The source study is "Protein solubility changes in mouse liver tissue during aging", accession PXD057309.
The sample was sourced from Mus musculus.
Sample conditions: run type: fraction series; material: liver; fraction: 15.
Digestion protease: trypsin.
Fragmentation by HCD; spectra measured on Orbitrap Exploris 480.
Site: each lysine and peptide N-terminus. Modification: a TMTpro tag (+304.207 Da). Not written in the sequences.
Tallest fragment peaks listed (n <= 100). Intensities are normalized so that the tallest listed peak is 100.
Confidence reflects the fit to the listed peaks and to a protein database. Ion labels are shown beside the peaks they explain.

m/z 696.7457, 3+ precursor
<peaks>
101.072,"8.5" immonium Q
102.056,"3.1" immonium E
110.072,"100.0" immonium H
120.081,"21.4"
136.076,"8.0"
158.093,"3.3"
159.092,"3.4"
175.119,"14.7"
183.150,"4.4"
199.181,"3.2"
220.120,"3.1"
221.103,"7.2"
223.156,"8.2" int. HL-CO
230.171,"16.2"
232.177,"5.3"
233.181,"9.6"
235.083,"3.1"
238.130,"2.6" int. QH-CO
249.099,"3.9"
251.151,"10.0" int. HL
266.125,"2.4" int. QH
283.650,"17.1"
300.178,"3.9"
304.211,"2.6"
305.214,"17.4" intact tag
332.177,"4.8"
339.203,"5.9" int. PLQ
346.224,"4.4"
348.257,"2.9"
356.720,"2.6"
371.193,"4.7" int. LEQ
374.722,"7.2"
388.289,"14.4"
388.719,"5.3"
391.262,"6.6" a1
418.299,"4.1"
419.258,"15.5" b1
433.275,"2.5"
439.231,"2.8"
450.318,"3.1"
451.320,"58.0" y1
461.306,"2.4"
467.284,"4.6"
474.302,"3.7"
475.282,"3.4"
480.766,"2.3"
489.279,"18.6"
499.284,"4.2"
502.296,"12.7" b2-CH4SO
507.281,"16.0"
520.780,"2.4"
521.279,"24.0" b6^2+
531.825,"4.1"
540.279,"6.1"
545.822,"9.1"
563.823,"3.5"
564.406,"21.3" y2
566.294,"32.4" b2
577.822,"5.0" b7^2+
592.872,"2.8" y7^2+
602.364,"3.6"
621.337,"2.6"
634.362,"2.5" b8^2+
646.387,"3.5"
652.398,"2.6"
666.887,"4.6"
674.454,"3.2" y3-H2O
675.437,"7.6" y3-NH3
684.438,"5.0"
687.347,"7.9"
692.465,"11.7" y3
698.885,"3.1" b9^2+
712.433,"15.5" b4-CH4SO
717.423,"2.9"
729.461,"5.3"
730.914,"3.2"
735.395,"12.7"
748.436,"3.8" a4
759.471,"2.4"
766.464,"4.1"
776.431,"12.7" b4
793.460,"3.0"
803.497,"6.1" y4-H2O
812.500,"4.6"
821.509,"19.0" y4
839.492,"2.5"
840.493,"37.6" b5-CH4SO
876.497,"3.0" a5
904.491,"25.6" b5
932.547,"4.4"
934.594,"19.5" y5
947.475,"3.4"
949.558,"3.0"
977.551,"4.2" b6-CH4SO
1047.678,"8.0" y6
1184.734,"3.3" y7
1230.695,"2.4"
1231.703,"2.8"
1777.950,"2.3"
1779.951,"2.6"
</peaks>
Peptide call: NM[Oxidation]PLQHLLEQIK, probability 99%
Modifications: oxidation on M2 | Elemental formula: C81[13C]14H160N20[15N]4O25S | Precursor mass error: +4.5 ppm | Matched intensity: 60% | Source protein: Desmoplakin (Dsp, E9Q557) | Protein's organism: Mus musculus | Precursor neutral mass: 2087.215 Da